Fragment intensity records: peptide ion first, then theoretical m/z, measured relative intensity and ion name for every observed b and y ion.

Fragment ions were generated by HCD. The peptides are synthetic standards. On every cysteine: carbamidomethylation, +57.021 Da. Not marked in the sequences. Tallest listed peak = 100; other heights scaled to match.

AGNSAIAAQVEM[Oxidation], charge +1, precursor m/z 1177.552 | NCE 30
166.053;61.4(y1)  295.096;71.6(y2)  401.178;97.7(b5)  522.223;58.0(y4)  585.299;53.4(b7)  593.260;58.0(y5)  656.336;100.0(b8)  883.463;68.2(b10)

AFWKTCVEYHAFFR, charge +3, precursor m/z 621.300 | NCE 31
175.119;20.0(y1)  219.113;29.0(b2)  322.187;11.0(y2)  339.180;47.0(y5++)  397.686;2.0(b6++)  405.192;8.0(b3)  420.711;31.0(y6++)  469.256;38.0(y3)  485.233;5.0(y7++)  511.742;2.0(b8++)
533.287;2.0(b4)  534.767;9.0(y8++)  540.293;100.0(y4)  614.782;29.0(y9++)  634.335;5.0(b5)  661.803;8.0(b10++)  665.306;95.0(y10++)  677.352;60.0(y5)  697.322;3.0(b11++)  729.353;94.0(y11++)
794.365;6.0(b6)  822.393;44.0(y12++)  840.415;37.0(y6)  893.434;5.0(b7)  895.927;3.0(y13++)  969.458;33.0(y7)  1022.476;8.0(b8)  1068.526;18.0(y8)  1185.540;5.0(b9)  1228.557;12.0(y9)
1329.604;23.0(y10)

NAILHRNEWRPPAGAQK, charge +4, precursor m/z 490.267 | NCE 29
147.113;11.5(y1)  186.087;16.1(b2)  299.171;10.3(b3)  334.690;2.3(y7++)  470.585;6.9(y12+++)  505.780;14.9(y9++)  516.271;31.0(y13+++)  538.287;1.1(b14+++)  553.966;83.9(y14+++)  561.966;3.4(b15+++)
570.301;2.3(y10++)  591.660;100.0(y15+++)  604.652;1.1(b16+++)  615.339;35.6(y16+++)  627.323;4.6(y11++)  668.373;3.4(y7)  806.926;1.1(b14++)  842.445;3.4(b15++)

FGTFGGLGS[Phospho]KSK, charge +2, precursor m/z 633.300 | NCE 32
147.113;78.0(y1)  205.097;100.0(b2)  234.145;54.0(y2)  306.145;96.0(b3)  362.240;7.0(y3)  480.731;21.0(y9++)  559.766;11.0(y11++)  699.344;10.0(y6)  756.365;21.0(y7)  813.387;64.0(y8)
904.360;9.0(b9)  960.455;27.0(y9)

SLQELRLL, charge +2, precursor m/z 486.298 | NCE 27
132.102;46.0(y1)  201.123;28.0(b2)  245.186;60.0(y2)  329.182;6.0(b3)  386.240;13.0(y6++)  401.287;12.0(y3)  442.782;4.0(y7++)  514.371;24.0(y4)  643.414;56.0(y5)  727.410;7.0(b6)
771.472;100.0(y6)  840.494;100.0(b7)

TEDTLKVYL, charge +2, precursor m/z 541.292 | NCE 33
132.102;38.0(y1)  231.098;100.0(b2)  295.165;44.0(y2)  346.124;33.0(b3)  394.234;3.0(y3)  447.172;19.0(b4)  522.329;34.0(y4)  560.256;17.0(b5)  635.413;15.0(y5)  688.351;9.0(b6)
736.460;11.0(y6)  787.420;43.0(b7)  851.487;33.0(y7)  950.483;12.0(b8)  980.530;4.0(y8)

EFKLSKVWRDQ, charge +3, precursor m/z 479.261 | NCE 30
147.076;10.0(y1)  262.103;2.0(y2)  277.118;6.0(b2)  352.180;11.0(y5++)  405.213;1.0(b3)  416.227;7.0(y6++)  418.204;13.0(y3)  459.743;16.0(y7++)  516.285;25.0(y8++)  518.297;2.0(b4)
580.333;29.0(y9++)  587.840;2.0(b9++)  604.284;100.0(y4)  645.354;10.0(b10++)  653.867;6.0(y10++)  703.352;38.0(y5)  733.424;2.0(b6)  831.447;2.0(y6)  918.479;6.0(y7)  1031.563;2.0(y8)

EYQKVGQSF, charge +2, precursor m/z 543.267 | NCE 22
166.086;61.0(y1)  253.118;91.0(y2)  293.113;23.0(b2)  381.177;6.0(y3)  397.214;27.0(y7++)  421.172;23.0(b3)  438.198;35.0(y4)  460.727;8.0(b8++)  478.745;16.0(y8++)  537.267;44.0(y5)
648.335;16.0(b5)  665.362;100.0(y6)  705.357;6.0(b6)  793.420;62.0(y7)  833.415;17.0(b7)  920.447;9.0(b8)

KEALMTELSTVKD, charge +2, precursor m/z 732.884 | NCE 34
258.145;20.5(b2)  262.140;100.0(y2)  329.182;18.0(b3)  361.208;15.4(y3)  442.266;15.4(b4)  462.256;10.3(y4)  502.260;5.1(b9++)  549.288;18.0(y5)  573.307;18.0(b5)  662.372;10.3(y6)
674.354;7.7(b6)  791.415;7.7(y7)  803.397;30.8(b7)  892.462;20.5(y8)  916.481;18.0(b8)  1003.513;10.3(b9)  1023.503;20.5(y9)  1104.561;7.7(b10)  1136.587;7.7(y10)  1203.629;5.1(b11)
1207.624;18.0(y11)  1336.667;7.7(y12)

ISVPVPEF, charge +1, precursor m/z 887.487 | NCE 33
201.123;2.0(b2)  295.129;4.0(y2)  300.192;2.0(b3)  392.182;100.0(y3)  397.245;9.0(b4)  491.250;2.0(y4)  496.313;1.0(b5)  588.303;10.0(y5)  687.371;1.0(y6)